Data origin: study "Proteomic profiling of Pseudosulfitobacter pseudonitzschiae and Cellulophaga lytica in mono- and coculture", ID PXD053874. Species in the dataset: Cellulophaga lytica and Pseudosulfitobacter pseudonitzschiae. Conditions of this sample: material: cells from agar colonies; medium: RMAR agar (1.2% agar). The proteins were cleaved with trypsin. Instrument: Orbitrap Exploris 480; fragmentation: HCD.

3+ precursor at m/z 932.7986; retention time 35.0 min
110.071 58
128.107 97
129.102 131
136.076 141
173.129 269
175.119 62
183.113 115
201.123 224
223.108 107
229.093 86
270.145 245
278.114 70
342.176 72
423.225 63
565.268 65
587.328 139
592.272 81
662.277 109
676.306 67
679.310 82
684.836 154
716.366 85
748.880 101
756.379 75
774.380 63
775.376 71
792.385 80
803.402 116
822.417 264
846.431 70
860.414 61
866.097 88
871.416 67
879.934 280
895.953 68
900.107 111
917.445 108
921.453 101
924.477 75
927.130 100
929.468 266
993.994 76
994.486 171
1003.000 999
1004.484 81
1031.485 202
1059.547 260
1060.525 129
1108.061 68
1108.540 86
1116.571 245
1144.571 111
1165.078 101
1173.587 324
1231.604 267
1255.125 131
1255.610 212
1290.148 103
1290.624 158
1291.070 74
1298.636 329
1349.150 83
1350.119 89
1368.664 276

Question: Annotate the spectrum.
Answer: 110.071: imm(H); 136.076: imm(Y); 173.129: a(2)+; 175.119: y(1)+; 183.113: b(2)-H2O+; 201.123: b(2)+; 229.093: internal NN; 270.145: b(3)-H2O+; 278.114: internal YN; 342.176: internal NNI; 565.268: b(5)+; 587.328: y(5)+; 662.277: b(6)-NH3+; 679.310: b(6)+; 684.836: y(12)++; 716.366: y(6)+; 748.880: y(13)++; 774.380: b(7)-H2O+; 792.385: b(7)+; 803.402: y(7)+; 822.417: y(14)++; 866.097: y(22)+++; 871.416: y(15)-NH3++; 879.934: y(15)++; 917.445: y(8)+; 921.453: b(8)-H2O+; 927.130: precursor-NH3+++; 929.468: y(16)++; 993.994: y(17)-H2O++; 994.486: y(17)-NH3++; 1003.000: y(17)++; 1031.485: y(9)+; 1059.547: y(18)++; 1108.061: y(19)-NH3++; 1116.571: y(19)++; 1144.571: y(10)+; 1165.078: y(20)-NH3++; 1173.587: y(20)++; 1231.604: y(11)+; 1255.125: y(21)++; 1298.636: y(22)++; 1349.150: y(23)++; 1368.664: y(12)+

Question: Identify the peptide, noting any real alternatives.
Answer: {"VTSYNNIFVDFKHSLNNSEANINR": "firm, 99%"}